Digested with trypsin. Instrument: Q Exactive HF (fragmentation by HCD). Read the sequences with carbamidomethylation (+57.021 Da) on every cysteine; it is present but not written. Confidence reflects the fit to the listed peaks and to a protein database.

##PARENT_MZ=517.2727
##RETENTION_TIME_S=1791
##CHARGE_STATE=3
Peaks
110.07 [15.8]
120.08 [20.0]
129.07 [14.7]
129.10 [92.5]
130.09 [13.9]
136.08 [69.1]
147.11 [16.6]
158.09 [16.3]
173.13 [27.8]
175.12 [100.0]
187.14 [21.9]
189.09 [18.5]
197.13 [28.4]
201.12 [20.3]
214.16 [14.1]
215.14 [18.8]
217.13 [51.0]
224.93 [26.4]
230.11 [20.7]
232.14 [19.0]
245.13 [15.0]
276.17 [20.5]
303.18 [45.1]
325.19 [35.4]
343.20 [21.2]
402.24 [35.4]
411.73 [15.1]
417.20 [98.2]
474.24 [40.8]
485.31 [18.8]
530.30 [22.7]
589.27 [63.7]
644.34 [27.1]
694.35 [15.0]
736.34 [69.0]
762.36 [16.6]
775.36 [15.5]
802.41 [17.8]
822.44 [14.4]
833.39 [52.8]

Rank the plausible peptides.
1. ITQIYEGTNQVQR, 99%

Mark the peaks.
175.12: y1
303.18: y2
402.24: y3
530.30: y4
644.34: y5
802.41: y7
215.14: b2
343.20: b3
158.09: y1-NH3
197.13: b2-H2O
325.19: b3-H2O
187.14: a2
136.08: imm Y

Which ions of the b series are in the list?
b2 and b3.

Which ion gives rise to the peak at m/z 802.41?
At m/z 802.41 the ion is y7, which denotes the last 7 residues (GTNQVQR), charge 1+.

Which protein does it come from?
Acyl-CoA dehydrogenase (OGH68_13950, A0ABY6I660), residues 365 to 377.

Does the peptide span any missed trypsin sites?
None were missed.